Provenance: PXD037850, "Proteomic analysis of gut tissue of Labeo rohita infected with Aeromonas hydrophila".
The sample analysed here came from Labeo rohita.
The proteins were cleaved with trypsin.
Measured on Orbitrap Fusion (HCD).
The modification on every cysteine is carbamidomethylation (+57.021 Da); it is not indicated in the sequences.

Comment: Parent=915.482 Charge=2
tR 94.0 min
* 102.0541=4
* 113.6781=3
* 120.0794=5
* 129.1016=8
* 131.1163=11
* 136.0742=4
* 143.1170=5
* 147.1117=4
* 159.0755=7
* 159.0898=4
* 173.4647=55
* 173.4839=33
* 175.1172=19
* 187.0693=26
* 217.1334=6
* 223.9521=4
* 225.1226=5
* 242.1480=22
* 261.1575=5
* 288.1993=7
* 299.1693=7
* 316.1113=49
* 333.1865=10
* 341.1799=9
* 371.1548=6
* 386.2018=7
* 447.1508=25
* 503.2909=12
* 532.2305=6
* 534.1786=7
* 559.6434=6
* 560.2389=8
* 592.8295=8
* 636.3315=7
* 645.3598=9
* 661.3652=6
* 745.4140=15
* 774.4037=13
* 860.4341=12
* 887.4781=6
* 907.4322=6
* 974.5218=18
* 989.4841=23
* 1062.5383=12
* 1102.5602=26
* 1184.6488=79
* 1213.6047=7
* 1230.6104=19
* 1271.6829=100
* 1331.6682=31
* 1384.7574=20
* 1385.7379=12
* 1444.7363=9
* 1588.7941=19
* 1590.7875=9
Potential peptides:
1. LQGSLTQLEDELSQLR 99%
PTMs: none | Formula: C77H132N22O29 | Cleavages seen: 12 of 15 | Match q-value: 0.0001 | Source protein: Keratin, type I cytoskeletal 18 (H4Q32_002545, A0ABQ8MNC7) | Residues: 330-345 | Organism: Labeo rohita | Precursor neutral mass: 1828.949 Da
Interpreted peaks:
* 102.0541=4 = imm. E
* 113.6781=3 = ?
* 120.0794=5 = ?
* 129.1016=8 = ?
* 131.1163=11 = ?
* 136.0742=4 = ?
* 143.1170=5 = ?
* 147.1117=4 = ?
* 159.0755=7 = ?
* 159.0898=4 = ?
* 173.4647=55 = ?
* 173.4839=33 = ?
* 175.1172=19 = y1
* 187.0693=26 = ?
* 217.1334=6 = ?
* 223.9521=4 = ?
* 225.1226=5 = b2-NH3
* 242.1480=22 = b2
* 261.1575=5 = ?
* 288.1993=7 = y2
* 299.1693=7 = b3
* 316.1113=49 = ?
* 333.1865=10 = ?
* 341.1799=9 = ?
* 371.1548=6 = ?
* 386.2018=7 = b4
* 447.1508=25 = ?
* 503.2909=12 = y4
* 532.2305=6 = ?
* 534.1786=7 = ?
* 559.6434=6 = ?
* 560.2389=8 = ?
* 592.8295=8 = ?
* 636.3315=7 = ?
* 645.3598=9 = ?
* 661.3652=6 = ?
* 745.4140=15 = y6
* 774.4037=13 = ?
* 860.4341=12 = y7
* 887.4781=6 = ?
* 907.4322=6 = ?
* 974.5218=18 = ?
* 989.4841=23 = y8
* 1062.5383=12 = ?
* 1102.5602=26 = y9
* 1184.6488=79 = ?
* 1213.6047=7 = y10-NH3
* 1230.6104=19 = y10
* 1271.6829=100 = ?
* 1331.6682=31 = y11
* 1384.7574=20 = ?
* 1385.7379=12 = ?
* 1444.7363=9 = y12
* 1588.7941=19 = y14
* 1590.7875=9 = ?